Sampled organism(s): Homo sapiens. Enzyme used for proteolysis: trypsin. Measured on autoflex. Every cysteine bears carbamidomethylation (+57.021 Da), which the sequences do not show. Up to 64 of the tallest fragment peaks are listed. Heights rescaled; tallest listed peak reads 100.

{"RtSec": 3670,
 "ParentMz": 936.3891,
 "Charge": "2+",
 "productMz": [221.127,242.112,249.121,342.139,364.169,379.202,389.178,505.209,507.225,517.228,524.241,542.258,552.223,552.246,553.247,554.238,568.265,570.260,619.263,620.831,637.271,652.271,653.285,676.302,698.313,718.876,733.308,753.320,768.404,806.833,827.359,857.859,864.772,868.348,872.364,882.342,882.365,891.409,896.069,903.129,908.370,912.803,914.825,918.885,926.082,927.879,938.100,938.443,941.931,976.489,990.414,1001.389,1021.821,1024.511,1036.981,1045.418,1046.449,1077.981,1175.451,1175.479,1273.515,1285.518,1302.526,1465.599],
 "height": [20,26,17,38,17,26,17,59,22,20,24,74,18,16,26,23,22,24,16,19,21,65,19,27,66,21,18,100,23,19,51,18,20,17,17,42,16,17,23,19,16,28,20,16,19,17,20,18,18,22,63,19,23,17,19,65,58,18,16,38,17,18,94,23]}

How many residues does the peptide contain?
Peptide length = 15 residues.

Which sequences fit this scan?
{"GTTFYQEYETFYGEH": 0.99}

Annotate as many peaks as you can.
y6 (753.320), y10 (1302.526), a5 (542.258), b6 (698.313), y5 (652.271), y8 (1045.418), b8 (990.414), y4 (505.209), b7 (827.359), y3 (342.139), b3-H2O (242.112), b5 (570.260), y11 (1465.599), int. TF-CO (221.127), y12++ (806.833), y10-NH3 (1285.518), y11++ (733.308), int. TF (249.121), b4-H2O (389.178), p-NH3++ (927.879), b5-H2O (552.246), y7 (882.365)

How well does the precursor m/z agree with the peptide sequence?
The calculated m/z comes out at 936.3916, for an error of -2.6 ppm.